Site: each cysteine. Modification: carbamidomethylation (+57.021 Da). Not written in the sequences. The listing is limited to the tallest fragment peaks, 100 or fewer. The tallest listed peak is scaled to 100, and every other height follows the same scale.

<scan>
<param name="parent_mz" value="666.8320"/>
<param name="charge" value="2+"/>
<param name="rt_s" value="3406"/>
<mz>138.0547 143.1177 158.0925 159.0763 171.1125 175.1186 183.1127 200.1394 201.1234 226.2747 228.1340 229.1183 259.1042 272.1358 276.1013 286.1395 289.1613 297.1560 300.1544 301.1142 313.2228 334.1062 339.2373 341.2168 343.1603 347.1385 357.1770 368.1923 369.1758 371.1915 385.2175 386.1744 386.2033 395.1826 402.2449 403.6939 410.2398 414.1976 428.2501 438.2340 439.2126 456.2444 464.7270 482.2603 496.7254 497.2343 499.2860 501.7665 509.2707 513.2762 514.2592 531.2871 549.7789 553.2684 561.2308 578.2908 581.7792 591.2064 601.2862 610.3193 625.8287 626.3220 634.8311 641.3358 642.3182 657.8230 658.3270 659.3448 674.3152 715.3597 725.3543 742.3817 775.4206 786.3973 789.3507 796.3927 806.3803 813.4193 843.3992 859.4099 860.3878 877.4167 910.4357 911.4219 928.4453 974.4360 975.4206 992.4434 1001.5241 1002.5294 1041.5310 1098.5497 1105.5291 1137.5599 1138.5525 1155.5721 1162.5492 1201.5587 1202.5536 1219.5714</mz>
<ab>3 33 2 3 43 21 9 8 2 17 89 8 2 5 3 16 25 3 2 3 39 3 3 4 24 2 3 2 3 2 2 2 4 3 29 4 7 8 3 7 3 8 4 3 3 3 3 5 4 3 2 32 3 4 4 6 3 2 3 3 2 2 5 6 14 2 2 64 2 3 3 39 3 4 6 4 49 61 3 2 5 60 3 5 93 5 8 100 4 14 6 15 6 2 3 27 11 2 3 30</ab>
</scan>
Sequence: LGGLDAM(ox)QELNR
Estimated confidence: 0.99
Monoisotopic mass: 1331.6503 Da
Precursor mass error: -0.7 ppm
Cleavages seen: 11 of 11
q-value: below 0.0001
Taxon: Chlamydomonas reinhardtii
Neutral mass: 1331.649 Da
Residues whose order the peaks leave open: none
Labelled peaks:
a2 143.1177
y1-NH3 158.0925
b2 171.1125
y1 175.1186
a3 200.1394
internal LD-CO 201.1234
b3 228.1340
internal LD 229.1183
y2-NH3 272.1358
internal M(ox)Q 276.1013
internal GLD 286.1395
y2 289.1613
internal LDA 300.1544
a4 313.2228
internal DAM(ox) 334.1062
b4 341.2168
internal GGLD 343.1603
internal AM(ox)Q 347.1385
internal ELN 357.1770
internal QEL 371.1915
y3-NH3 385.2175
y6-NH3^2 395.1826
y3 402.2449
y6^2 403.6939
a5 428.2501
b5-H2O 438.2340
y7^2 439.2126
b5 456.2444
y8-CH4SO^2 464.7270
y8^2 496.7254
b6-H2O 509.2707
y4-H2O 513.2762
y4-NH3 514.2592
y4 531.2871
y10-CH4SO^2 549.7789
y9^2 553.2684
y10^2 581.7792
y11-H2O^2 601.2862
b7-CH4SO 610.3193
prec-CH4SO^2 634.8311
y5-H2O 641.3358
y5-NH3 642.3182
prec-H2O^2 657.8230
prec-H2O^2 M+1 658.3270
y5 659.3448
b7 674.3152
y6-CH4SO 742.3817
y6-NH3 789.3507
y6 806.3803
y7-CH4SO 813.4193
y7-H2O 859.4099
y7-NH3 860.3878
y7 877.4167
y8-CH4SO 928.4453
y8-H2O 974.4360
y8-NH3 975.4206
y8 992.4434
y9-CH4SO 1041.5310
y10-CH4SO 1098.5497
y9 1105.5291
y11-CH4SO 1155.5721
y10 1162.5492
y11-H2O 1201.5587
y11-NH3 1202.5536
y11 1219.5714

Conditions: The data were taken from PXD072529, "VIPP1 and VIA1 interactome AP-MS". Species listed for the study: Synechocystis sp. PCC 6803 and Chlamydomonas reinhardtii. Recorded for this sample: extract: co-immunoprecipitation eluate, in-gel trypsin digest. The proteins underwent trypsin digestion. The data were collected using HCD fragmentation.